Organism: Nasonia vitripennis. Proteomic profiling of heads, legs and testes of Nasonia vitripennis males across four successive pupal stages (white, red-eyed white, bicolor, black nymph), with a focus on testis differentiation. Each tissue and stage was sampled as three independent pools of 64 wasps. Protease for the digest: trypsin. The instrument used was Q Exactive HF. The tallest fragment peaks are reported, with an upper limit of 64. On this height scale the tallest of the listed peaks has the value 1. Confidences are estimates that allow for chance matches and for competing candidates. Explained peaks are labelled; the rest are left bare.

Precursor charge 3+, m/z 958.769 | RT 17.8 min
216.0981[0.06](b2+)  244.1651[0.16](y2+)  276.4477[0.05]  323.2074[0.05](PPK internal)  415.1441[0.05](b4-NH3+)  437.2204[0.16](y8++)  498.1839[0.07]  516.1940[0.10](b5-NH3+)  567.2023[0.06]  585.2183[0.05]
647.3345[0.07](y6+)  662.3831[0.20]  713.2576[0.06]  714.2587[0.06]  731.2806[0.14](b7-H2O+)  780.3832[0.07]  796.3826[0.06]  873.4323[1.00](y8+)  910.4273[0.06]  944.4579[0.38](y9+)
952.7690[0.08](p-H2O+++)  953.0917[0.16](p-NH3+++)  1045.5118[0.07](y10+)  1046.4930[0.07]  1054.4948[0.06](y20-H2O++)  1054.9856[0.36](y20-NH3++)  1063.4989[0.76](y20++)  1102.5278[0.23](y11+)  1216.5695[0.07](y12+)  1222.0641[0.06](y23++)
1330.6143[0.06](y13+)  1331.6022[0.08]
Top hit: QSSETSEPPKTNEENNGTAPETQSSPK
Probability: 0.90
Formula: C115H184N34O52 | Monoisotopic mass: 2873.2799 Da | Cleavages seen: 11 of 26 | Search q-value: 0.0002 | Protein match: RNA helicase (100113886, A0A7M7H5A1) | Organism: Nasonia vitripennis | Measured neutral mass: 2873.285 Da